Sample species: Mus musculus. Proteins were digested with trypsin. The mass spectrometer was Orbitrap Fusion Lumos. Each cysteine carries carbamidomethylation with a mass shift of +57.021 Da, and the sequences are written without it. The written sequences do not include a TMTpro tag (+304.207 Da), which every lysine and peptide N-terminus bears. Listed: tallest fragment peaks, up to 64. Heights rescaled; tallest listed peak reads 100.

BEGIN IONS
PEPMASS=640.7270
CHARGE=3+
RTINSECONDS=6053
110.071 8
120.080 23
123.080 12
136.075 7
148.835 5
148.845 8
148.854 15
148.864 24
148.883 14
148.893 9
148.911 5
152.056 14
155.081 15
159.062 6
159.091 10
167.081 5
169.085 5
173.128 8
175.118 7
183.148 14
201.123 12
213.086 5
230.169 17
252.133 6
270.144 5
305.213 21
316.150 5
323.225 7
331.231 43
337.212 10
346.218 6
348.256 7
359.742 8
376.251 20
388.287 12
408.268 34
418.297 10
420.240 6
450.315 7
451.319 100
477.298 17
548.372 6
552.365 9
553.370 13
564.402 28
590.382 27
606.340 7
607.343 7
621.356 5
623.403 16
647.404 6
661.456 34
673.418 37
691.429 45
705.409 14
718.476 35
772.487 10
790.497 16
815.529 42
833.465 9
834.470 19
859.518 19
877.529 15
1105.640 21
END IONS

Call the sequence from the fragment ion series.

The neutral mass of the precursor (m/z 640.7270, 3+) is 1919.159 Da.

From a start of water plus a proton (19.018), the y ions read from the C-terminal end:
y1 451.319: +432.301 = K(+304.21)
y2 564.402: +113.083 = L/I
y3 661.456: +97.054 = P
y4 718.476: +57.020 = G
y5 815.529: +97.053 = P
MH+ minus the last y ion: 1104.64 = an unassigned stretch

b ladder from the N-terminus, baseline proton = 1.007:
b1 376.251: +375.244 = A with the terminal +304.21
b2 477.298: +101.047 = T
b3 590.382: +113.084 = L/I
b4 691.429: +101.047 = T
b5 790.497: +99.068 = V
b6 877.529: +87.032 = S
b8 1105.640: +228.111 = a gap consistent with D + L/I, or E + V, or M + P

The steps fix ATLTVS[228.111]PGPLK, where a mass stands for residues that they leave open. Read L as L or I.

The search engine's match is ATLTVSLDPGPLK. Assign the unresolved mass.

LD accounts for the 228.111 gap (calc. 228.111).
The whole peptide comes to 1919.159 Da, against 1919.159 measured.

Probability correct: 99%
Fragment ions:
internal PG 155.081
internal TV-CO 173.128
internal TV 201.123
internal DP 213.086
internal PGP 252.133
tag ion 305.213
internal SLD 316.150
y3++ 331.231
a1 348.256
y4++ 359.742
b1 376.251
y5++ 408.268
y1 451.319
b2 477.298
y2 564.402
b3 590.382
y3 661.456
b4-H2O 673.418
b4 691.429
y4 718.476
b5-H2O 772.487
b5 790.497
y5 815.529
b6-H2O 859.518
b6 877.529
b8 1105.640